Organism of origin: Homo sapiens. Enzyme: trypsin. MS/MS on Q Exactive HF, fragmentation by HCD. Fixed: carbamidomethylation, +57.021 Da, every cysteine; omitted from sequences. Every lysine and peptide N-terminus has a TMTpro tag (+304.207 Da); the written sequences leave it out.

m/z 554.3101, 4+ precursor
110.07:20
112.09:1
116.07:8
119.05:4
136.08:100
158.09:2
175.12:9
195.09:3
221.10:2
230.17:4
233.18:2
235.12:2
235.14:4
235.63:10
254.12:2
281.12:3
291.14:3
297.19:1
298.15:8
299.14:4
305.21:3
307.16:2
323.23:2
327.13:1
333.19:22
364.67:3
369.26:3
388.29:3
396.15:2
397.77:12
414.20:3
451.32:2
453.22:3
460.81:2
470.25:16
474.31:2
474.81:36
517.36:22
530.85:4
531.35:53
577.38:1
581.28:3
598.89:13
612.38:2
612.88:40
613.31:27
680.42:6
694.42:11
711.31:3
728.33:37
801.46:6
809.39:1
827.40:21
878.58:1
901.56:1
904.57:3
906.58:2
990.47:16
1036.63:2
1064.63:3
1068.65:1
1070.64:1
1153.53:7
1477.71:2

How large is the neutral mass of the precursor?
From (m/z − 1.00728) × 4 we get 2213.211 Da.

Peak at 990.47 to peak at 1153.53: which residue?
The distance between the peaks is 163.06, which fits the residue mass of tyrosine (Y), 163.06.

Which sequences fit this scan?
1. KGPGLYYVDE(me)HGTR: probable

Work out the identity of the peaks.
110.07: immonium H; 112.09: immonium R-NH3; 136.08: immonium Y; 158.09: y1-NH3; 175.12: y1; 195.09: internal HG; 235.63: y4++; 281.12: internal E(me)H; 298.15: y5-H2O++; 299.14: internal YY-CO; 305.21: intact tag; 307.16: y5++; 327.13: internal YY; 333.19: y3; 364.67: y6++; 369.26: b1++; 396.15: internal DE(me)H; 397.77: b2++; 414.20: y7++; 453.22: y4-NH3; 470.25: y4; 474.81: b4++; 531.35: b5++; 612.88: b6++; 613.31: y5; 694.42: b7++; 711.31: y6-NH3; 728.33: y6; 801.46: b9++; 809.39: y7-H2O; 827.40: y7; 990.47: y8; 1153.53: y9; 1477.71: y13

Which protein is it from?
Proteasome subunit beta type-8 (PSMB8, P28062), residues 179 to 192.

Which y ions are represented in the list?
y1, y3, y4, y5, y6, y7, y8, y9 and y13.